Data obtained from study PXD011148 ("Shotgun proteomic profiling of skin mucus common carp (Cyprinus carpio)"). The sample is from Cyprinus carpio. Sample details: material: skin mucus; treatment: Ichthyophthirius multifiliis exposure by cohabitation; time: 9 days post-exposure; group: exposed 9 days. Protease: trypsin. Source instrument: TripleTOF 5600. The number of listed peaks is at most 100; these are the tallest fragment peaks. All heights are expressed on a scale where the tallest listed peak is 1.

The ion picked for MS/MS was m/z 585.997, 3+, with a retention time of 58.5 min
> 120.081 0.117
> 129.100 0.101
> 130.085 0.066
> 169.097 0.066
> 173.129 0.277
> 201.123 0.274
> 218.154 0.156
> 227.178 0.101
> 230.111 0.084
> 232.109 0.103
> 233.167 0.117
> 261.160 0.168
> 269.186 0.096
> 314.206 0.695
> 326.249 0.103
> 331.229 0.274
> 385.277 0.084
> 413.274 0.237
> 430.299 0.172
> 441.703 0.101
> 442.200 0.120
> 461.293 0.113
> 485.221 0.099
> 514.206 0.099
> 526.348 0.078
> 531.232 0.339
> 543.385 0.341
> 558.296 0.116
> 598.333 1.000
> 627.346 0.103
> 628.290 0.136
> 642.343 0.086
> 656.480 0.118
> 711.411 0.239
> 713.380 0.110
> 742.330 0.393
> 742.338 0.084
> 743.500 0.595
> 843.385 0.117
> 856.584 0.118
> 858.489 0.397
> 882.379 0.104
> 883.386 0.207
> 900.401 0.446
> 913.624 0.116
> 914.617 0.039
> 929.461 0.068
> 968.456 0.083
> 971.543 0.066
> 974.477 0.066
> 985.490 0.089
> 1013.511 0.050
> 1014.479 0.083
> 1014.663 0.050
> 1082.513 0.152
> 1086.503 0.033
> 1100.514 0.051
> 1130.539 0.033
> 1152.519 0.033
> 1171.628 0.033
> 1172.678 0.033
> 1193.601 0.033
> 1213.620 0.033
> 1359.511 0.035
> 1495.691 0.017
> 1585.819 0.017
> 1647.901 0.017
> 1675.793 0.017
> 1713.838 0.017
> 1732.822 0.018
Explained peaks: 130.085 -> y1-NH3, 201.123 -> y2-NH3, 218.154 -> y2, 232.109 -> a2, 314.206 -> y3-NH3, 331.229 -> y3, 413.274 -> y4-NH3, 430.299 -> y4, 441.703 -> b8-H2O^2+, 514.206 -> b4-NH3, 531.232 -> b4, 543.385 -> y5, 628.290 -> b5, 656.480 -> y6, 713.380 -> b13^2+, 742.330 -> b6, 743.500 -> y7, 843.385 -> b7, 856.584 -> y8, 882.379 -> b8-H2O, 883.386 -> b8-NH3, 900.401 -> b8, 913.624 -> y9, 1014.663 -> y10, 1082.513 -> b10-H2O, 1100.514 -> b10, 1213.620 -> b11
Shortlist:
- C[Carbamidomethyl]VRDPNTGLSLLVIAK [99%]
Mods: carbamidomethylation on C1
Formula: C76H134N22O23S
Neutral mass: 1754.969 Da
Order not shown by the fragments: C1-D4, A15-K16